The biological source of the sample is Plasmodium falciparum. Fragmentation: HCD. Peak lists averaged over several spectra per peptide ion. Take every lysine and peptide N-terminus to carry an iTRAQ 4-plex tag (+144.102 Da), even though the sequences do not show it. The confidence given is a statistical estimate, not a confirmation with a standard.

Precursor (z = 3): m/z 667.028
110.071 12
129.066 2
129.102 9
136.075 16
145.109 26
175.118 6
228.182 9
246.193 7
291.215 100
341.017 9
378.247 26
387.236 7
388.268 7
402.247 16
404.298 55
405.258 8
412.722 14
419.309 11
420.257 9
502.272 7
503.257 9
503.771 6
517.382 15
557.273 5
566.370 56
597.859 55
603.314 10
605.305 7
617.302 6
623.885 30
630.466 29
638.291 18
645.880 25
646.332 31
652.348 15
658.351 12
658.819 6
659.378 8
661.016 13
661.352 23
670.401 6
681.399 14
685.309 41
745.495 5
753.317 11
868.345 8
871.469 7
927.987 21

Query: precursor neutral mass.
Subtract 1.00728 from the m/z and multiply the result by 3: 1998.062 Da.

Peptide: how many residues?
13 residues in total.

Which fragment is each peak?
136.075 immonium Y, 145.109 cleaved tag, 291.215 y1, 404.298 y2, 502.272 internal DKN, 503.257 internal DDK, 517.382 y3, 566.370 y7^2, 617.302 internal DDKN, 623.885 y8^2, 630.466 y4, 638.291 b4, 661.352 prec-17^3, 681.399 y9^2, 685.309 b9^2, 745.495 y5, 753.317 b5, 868.345 b6

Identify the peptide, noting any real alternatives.
1) NYTDDDKNDLIIK 0.99

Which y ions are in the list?
y1, y2, y3, y4, y5, y7, y8 and y9.

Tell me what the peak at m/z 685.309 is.
At m/z 685.309: b9^2, corresponding to the first 9 residues (NYTDDDKND), charge 2+.

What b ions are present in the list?
b4, b5, b6 and b9.